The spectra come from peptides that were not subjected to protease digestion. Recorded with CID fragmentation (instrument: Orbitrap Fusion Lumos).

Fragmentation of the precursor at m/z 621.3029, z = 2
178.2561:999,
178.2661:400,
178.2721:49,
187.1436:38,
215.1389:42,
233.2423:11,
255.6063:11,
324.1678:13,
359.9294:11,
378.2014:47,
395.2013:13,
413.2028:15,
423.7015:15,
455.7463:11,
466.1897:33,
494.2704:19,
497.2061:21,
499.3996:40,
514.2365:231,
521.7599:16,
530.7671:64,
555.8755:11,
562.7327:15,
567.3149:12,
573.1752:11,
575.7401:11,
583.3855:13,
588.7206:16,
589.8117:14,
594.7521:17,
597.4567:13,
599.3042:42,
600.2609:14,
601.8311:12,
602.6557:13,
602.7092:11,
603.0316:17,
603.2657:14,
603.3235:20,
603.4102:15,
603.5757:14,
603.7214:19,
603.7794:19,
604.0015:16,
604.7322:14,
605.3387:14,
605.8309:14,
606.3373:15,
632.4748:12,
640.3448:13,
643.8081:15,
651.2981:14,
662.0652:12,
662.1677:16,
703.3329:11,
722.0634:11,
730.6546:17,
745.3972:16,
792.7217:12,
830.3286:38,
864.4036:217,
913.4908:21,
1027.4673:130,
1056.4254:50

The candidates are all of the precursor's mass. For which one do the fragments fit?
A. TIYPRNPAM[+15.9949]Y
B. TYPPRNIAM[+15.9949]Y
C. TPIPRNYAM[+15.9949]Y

A fits best. Matched b and y ions stand at 9 for A, 2 for B and 2 for C.

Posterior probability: 99%
Ion assignments: a2 at 187.14, b2 at 215.14, b3 at 378.20, y4 at 497.21, y8(2+) at 514.24, b9-H2O(2+) at 521.76, b9(2+) at 530.77, b6 at 745.40, y7 at 864.40, b8 at 913.49, y8 at 1027.47